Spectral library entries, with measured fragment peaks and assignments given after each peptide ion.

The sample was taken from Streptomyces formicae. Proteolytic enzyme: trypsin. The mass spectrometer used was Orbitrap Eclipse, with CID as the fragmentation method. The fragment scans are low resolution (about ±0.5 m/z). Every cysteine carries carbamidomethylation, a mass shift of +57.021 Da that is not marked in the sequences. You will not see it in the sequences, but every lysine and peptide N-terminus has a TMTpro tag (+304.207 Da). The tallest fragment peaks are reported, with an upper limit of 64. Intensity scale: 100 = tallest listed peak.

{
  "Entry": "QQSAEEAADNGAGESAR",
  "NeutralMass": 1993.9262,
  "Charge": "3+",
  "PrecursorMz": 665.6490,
  "peakList": [[246.1, 7, "y2"], [333.2, 25, "y3"], [351.2, 7], [424.7, 14, "b5^2+"], [433.3, 5, "b1"], [462.3, 8, "y4"], [489.3, 44, "b6^2+"], [489.9, 6], [501.3, 8], [508.3, 6], [509.6, 6], [515.8, 7], [519.3, 37, "y5"], [520.3, 6, "y5 iso1"], [524.9, 100, "b7^2+"], [560.3, 47, "b8^2+"], [560.8, 11], [561.3, 7], [565.8, 5], [590.3, 13, "y6"], [608.7, 7], [613.3, 7], [629.1, 6], [630.3, 11], [630.8, 13], [634.8, 6], [643.3, 5], [643.8, 6], [644.3, 6], [647.5, 71, "y7"], [648.4, 22], [653.5, 11], [654.1, 31], [655.5, 5], [656.7, 31], [674.6, 6], [694.4, 7, "b11-H2O^2+"], [703.4, 35, "b11^2+"], [703.9, 20], [719.4, 17, "b4"], [730.3, 6], [738.9, 48, "b12^2+"], [739.5, 9], [744.3, 7], [761.3, 12, "y8"], [767.3, 9, "b13^2+"], [823.3, 7], [831.9, 22, "b14^2+"], [832.4, 12], [848.5, 11, "b5"], [858.4, 5, "y9-H2O"], [859.4, 14, "y9-NH3"], [866.8, 6], [875.4, 6, "b15^2+"], [876.3, 39, "y9"], [877.4, 10, "y9 iso1"], [901.8, 11], [930.4, 10, "y10-NH3"], [947.4, 18, "y10"], [948.4, 5, "y10 iso1"], [977.5, 10, "b6"], [1018.5, 8, "y11"], [1048.6, 9, "b7"], [1119.6, 6, "b8"]]
}
Certainty: 99%

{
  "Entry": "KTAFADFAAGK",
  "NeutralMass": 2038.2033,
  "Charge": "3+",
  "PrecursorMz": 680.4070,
  "peakList": [[337.1, 29], [354.1, 21], [436.2, 25], [451.3, 16, "y1"], [453.2, 37], [455.3, 19, "b3^2+"], [508.4, 51, "y2"], [509.4, 14, "y2 iso1"], [528.8, 17, "b4^2+"], [564.3, 25, "b5^2+"], [564.8, 16], [566.1, 14], [566.4, 21], [579.3, 36, "y3"], [579.6, 20], [580.2, 21], [612.1, 15], [619.8, 15], [621.2, 18], [621.8, 36], [622.3, 87, "b6^2+"], [623.4, 18], [627.7, 25], [628.4, 71], [631.6, 15], [637.2, 13], [645.5, 31], [650.3, 28, "y4"], [650.7, 12], [651.4, 17], [654.5, 16], [666.2, 14], [671.7, 16], [695.4, 33], [695.9, 73, "b7^2+"], [696.2, 18], [730.9, 32, "b8^2+"], [731.5, 100], [732.1, 10], [766.5, 53, "b9^2+"], [767.0, 68], [767.4, 25], [795.1, 11, "b10^2+"], [795.5, 14], [797.4, 25, "y5"], [798.4, 30], [799.8, 10], [811.5, 10], [855.5, 12], [905.9, 15], [913.4, 13], [931.8, 12], [933.9, 16], [939.4, 16], [940.1, 100], [940.6, 54], [941.0, 37], [941.5, 51], [942.0, 75], [942.6, 52], [943.0, 65], [943.5, 45], [944.0, 18], [1082.6, 10]]
}
Certainty: 99%

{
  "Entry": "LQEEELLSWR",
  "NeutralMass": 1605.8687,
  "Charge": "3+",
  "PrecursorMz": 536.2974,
  "peakList": [[175.1, 5, "y1"], [259.1, 4], [273.7, 3], [281.1, 11, "y4^2+"], [337.6, 4, "y5^2+"], [338.2, 5], [361.2, 35, "y2"], [362.2, 6, "y2 iso1"], [402.7, 20, "y6^2+ or b4^2+"], [403.3, 5], [416.3, 3], [418.3, 6, "b1"], [448.2, 91, "y3"], [449.1, 15, "y3 iso1"], [451.4, 3], [454.2, 4], [458.3, 3], [466.8, 6, "y7^2+"], [467.3, 55], [467.8, 14], [478.7, 4], [487.2, 5], [498.8, 3], [503.1, 16], [503.8, 8], [504.3, 5], [507.2, 8], [508.3, 4], [518.4, 5, "a2"], [519.1, 24], [522.8, 4], [523.3, 7], [523.8, 100, "b6^2+"], [524.4, 29], [527.3, 6], [546.3, 12, "b2"], [560.4, 5], [561.3, 67, "y4"], [562.4, 15, "y4 iso1"], [580.3, 81, "b7^2+"], [580.9, 23], [595.7, 4], [596.4, 4], [605.7, 4], [606.1, 4], [614.8, 3, "b8-H2O^2+"], [615.4, 3], [623.9, 48, "b8^2+"], [624.4, 14], [633.5, 2], [634.8, 10], [647.4, 2, "a3"], [652.9, 3], [674.4, 22, "y5"], [675.4, 18], [676.4, 3], [707.9, 7, "b9-H2O^2+"], [708.4, 5], [803.5, 11, "y6"], [804.5, 12, "b4"], [932.6, 4, "y7"], [933.5, 31, "b5"], [934.5, 10, "b5 iso1"], [1046.6, 9, "b6"]]
}
Certainty: 99%

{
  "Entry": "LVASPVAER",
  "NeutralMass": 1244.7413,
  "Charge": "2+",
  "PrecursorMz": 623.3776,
  "peakList": [[175.1, 3, "y1"], [230.2, 4], [304.2, 3, "y2"], [305.2, 10], [358.2, 7, "y3-NH3"], [377.6, 4], [390.3, 14, "a1"], [418.0, 3], [418.3, 57, "b1"], [436.2, 5], [451.3, 7], [453.2, 3], [471.8, 4], [489.3, 4, "a2"], [517.4, 38, "b2"], [549.9, 4], [554.3, 4, "y5-NH3"], [562.8, 3], [564.3, 6], [571.3, 12, "y5"], [581.3, 4], [581.7, 6], [588.4, 28, "b3"], [602.2, 10], [605.5, 3], [608.3, 7], [614.4, 33, "p-H2O^2+"], [657.1, 5], [657.5, 9, "b4-H2O"], [658.3, 13, "y6"], [675.4, 27, "b4"], [699.8, 3], [700.3, 8], [700.9, 4], [729.3, 46, "y7"], [730.3, 4, "y7 iso1"], [828.4, 86, "y8"], [829.4, 8, "y8 iso1"], [871.6, 28, "b6"], [872.4, 3, "b6 iso1"], [941.5, 14], [942.5, 16, "b7"], [943.2, 3], [1013.5, 6], [1014.5, 7], [1016.6, 19], [1043.6, 5, "a8"], [1070.6, 3], [1071.6, 64, "b8"], [1072.5, 5, "b8 iso1"], [1084.6, 19], [1085.6, 78], [1086.6, 31], [1087.6, 35], [1088.6, 78], [1089.6, 76], [1090.0, 6], [1090.6, 100], [1091.6, 72], [1092.4, 4], [1114.6, 3], [1116.6, 4], [1118.6, 4], [1119.6, 3]]
}
Certainty: 99%

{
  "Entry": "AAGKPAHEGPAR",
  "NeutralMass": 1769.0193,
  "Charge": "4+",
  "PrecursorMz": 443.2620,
  "peakList": [[175.1, 3, "y1"], [221.1, 2], [267.1, 3], [305.1, 3], [333.3, 3], [333.6, 30, "y6^2+"], [334.2, 8], [343.2, 7, "y3"], [344.2, 3], [345.3, 8], [369.0, 3], [376.3, 3, "b1"], [379.3, 2], [385.9, 3], [388.2, 4], [388.8, 2], [390.3, 3], [400.2, 61, "y4"], [401.3, 7, "y4 iso1"], [405.3, 62], [408.6, 4], [414.7, 87, "b7^3+"], [417.7, 27, "y8^2+"], [418.1, 10], [422.9, 4], [425.3, 7], [431.2, 4], [434.2, 21], [437.3, 5], [448.2, 7], [457.6, 62, "b8^3+"], [466.4, 5], [468.3, 12], [468.8, 100, "b4^2+"], [469.3, 34], [476.5, 10], [476.8, 13, "b9^3+"], [507.3, 3], [511.1, 3], [513.6, 3], [514.1, 3], [514.5, 3], [521.5, 3], [529.3, 60, "y5"], [530.2, 17, "y5 iso1"], [531.3, 3], [532.6, 31], [533.4, 6], [537.2, 21], [537.6, 24], [538.2, 43], [538.7, 57], [539.3, 29], [548.0, 6], [552.3, 9], [552.9, 98, "b6^2+"], [553.4, 36], [621.4, 4, "b7^2+"], [666.3, 16, "y6"], [667.3, 5, "y6 iso1"], [698.4, 3], [730.3, 3], [737.3, 6, "y7"], [834.4, 6, "y8"]]
}
Certainty: 99%